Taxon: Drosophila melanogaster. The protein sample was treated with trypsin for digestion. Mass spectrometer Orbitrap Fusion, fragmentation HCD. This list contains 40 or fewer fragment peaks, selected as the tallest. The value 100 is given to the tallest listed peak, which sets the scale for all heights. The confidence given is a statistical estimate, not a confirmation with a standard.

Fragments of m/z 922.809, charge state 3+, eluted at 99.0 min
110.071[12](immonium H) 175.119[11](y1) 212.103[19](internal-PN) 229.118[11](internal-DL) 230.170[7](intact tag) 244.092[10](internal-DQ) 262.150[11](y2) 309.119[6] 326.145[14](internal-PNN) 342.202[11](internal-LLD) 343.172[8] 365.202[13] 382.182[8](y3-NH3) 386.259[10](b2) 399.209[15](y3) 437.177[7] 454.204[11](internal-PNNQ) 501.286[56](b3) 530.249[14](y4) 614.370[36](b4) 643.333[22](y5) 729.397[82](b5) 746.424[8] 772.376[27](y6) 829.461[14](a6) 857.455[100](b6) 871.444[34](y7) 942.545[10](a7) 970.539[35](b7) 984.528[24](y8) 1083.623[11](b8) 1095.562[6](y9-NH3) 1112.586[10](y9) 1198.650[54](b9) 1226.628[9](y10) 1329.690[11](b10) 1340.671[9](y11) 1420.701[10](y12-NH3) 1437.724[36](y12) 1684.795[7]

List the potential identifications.
(+229.16)-GVDLDQLLDMPNNQLVELMHSR
Match confidence: 0.99